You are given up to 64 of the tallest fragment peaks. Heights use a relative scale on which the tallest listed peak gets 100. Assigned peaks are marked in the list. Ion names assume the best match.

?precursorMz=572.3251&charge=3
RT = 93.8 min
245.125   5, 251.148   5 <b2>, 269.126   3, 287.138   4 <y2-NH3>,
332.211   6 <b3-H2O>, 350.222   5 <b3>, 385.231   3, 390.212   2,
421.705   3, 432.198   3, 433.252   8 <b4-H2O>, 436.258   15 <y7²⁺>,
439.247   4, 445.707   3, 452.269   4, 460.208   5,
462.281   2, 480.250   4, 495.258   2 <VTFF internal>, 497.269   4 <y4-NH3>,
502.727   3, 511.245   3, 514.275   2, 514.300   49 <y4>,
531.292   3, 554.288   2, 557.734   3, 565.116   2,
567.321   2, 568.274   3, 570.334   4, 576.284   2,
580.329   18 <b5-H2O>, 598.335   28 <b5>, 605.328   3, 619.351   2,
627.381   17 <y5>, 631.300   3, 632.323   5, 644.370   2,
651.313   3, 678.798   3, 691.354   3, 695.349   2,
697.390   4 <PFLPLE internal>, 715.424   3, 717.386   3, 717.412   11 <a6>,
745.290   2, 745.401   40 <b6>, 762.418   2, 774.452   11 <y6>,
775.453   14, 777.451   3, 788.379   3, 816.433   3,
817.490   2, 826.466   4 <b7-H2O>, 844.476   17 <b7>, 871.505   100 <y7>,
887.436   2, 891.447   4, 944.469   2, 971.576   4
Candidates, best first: {"HLVTFFVPFLPLER": 0.99}
Formula: C86H127N19O18; Calculated monoisotopic mass: 1713.9606 Da; Precursor mass error: -4.2 ppm; Residues the ladder does not order: H1-L2, T4-F5, P11-R14

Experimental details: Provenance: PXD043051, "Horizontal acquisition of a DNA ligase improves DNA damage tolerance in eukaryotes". Source organism: Adineta vaga. Experimental condition: material: whole animal soluble protein extract. The proteins underwent trypsin digestion. Acquisition instrument: timsTOF Pro.